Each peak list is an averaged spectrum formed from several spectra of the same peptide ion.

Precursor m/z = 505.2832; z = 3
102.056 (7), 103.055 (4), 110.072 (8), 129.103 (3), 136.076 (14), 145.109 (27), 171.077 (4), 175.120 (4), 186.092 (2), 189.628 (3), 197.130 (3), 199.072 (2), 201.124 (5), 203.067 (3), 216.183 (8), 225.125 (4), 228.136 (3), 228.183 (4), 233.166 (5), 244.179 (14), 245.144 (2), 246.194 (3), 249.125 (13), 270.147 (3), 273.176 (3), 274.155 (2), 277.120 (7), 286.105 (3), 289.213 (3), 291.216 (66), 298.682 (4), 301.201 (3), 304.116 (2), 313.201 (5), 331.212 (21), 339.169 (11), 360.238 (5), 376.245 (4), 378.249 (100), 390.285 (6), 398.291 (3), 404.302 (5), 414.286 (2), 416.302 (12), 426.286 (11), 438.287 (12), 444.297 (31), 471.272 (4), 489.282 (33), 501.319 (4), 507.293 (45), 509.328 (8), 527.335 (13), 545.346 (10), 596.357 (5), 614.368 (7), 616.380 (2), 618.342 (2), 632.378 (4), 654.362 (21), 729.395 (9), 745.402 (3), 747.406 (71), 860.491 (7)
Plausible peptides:
  [iTRAQ4plex]-VSITSDLFESK[iTRAQ4plex] (99%)
PTMs: an iTRAQ 4-plex tag on the N-terminus and an iTRAQ 4-plex tag on K11
Elemental formula: C62[13C]6H112N14[15N]2O22
Monoisotopic mass: 1512.8279 Da
Share of listed intensity explained: 79%
Cleavages seen: 10 of 10
Protein match: Serine hydroxymethyltransferase (SHMT, Q8I566)
Organism: Plasmodium falciparum
Residues whose order the peaks leave open: none
Explained peaks:
102.056	imm. E
145.109	intact tag
189.628	y2 2+
201.124	internal SI
203.067	internal SD
216.183	a1
244.179	b1
245.144	y3-H2O 2+
249.125	internal FE-CO
277.120	internal FE
286.105	internal TSD-H2O
291.216	y1
304.116	internal TSD
313.201	b2-H2O
331.212	b2
360.238	y2-H2O
378.249	y2
416.302	a3
426.286	b3-H2O
444.297	b3
489.282	y3-H2O
507.293	y3
527.335	b4-H2O
545.346	b4
614.368	b5-H2O
632.378	b5
654.362	y4
729.395	b6-H2O
747.406	b6
860.491	b7

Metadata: Species: Plasmodium falciparum. Frag. method: HCD.